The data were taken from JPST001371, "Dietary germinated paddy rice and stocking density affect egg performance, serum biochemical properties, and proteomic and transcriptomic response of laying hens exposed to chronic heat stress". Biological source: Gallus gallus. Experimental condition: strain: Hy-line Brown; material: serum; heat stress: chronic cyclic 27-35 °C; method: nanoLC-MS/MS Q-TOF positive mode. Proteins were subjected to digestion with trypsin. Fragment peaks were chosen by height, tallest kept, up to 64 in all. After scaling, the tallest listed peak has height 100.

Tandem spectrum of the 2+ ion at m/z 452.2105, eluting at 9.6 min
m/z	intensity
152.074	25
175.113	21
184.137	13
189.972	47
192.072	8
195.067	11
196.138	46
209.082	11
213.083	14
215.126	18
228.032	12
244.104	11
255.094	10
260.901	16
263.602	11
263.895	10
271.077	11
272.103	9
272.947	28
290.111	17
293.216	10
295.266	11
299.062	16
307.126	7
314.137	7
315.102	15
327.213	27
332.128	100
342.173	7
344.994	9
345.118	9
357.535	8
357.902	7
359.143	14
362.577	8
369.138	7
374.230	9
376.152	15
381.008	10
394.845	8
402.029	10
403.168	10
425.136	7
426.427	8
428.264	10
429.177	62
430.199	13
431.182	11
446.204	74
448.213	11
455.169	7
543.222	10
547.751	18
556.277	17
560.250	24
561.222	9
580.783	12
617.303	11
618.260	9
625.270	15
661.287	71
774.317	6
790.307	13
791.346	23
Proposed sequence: IETNPC[Propionamide]R (likely)
Fragment annotation:
- 175.11: y1
- 332.13: y2-NH3
- 429.18: y3-NH3
- 446.20: y3
- 543.22: y4-NH3
- 560.25: y4
- 661.29: y5